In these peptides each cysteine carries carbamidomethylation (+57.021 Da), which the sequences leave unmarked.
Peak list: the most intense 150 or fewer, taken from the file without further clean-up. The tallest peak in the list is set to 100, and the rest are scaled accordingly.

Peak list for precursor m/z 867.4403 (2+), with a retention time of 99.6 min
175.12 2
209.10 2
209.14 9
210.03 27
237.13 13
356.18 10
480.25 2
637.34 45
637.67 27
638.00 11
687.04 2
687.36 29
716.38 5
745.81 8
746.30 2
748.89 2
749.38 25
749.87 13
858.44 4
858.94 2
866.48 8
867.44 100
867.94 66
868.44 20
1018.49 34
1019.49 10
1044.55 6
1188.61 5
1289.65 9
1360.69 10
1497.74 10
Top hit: HVHATGIPLALSDSCR (probable, 90%)
Theoretical neutral mass: 1732.8679 Da
Precursor error: -1.1 ppm
Share of listed intensity explained: 67%
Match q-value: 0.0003
Protein match: 2-ketogluconokinase (kguK, Q88HH9)
Neutral mass: 1732.866 Da
Stretches of unproven order: H1-V2, G6-I7, P8-C15
Labelled peaks:
ion	m/z
y1 +R	175.12
y9	1018.49
y11 +GI	1188.61
y12 +T	1289.65
y13 +A	1360.69
y14 +H	1497.74
y14(2+)	749.38
b2 +HV	237.13
b7	716.38
b3-H2O	356.18
a2	209.14
precursor-H2O(2+)	858.44
precursor(2+)	867.44
internal HA	209.10
y14(2+) M+1	749.87
precursor-H2O(2+) M+1	858.94
precursor(2+) M+1	867.94
precursor(2+) M+2	868.44
y9 M+1	1019.49

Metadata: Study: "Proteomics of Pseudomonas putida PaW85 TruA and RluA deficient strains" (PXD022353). Sample species: Pseudomonas putida KT2440. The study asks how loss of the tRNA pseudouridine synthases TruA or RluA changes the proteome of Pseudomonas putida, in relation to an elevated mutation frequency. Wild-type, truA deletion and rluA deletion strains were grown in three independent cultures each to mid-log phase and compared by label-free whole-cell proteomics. Sample details: strain: PaW85 (KT2440 isogenic); material: whole cells; genotype: rluA deletion; medium: M9 glucose + casamino acids; time: mid-log phase. The digestion used trypsin. The spectra were recorded on LTQ Orbitrap XL.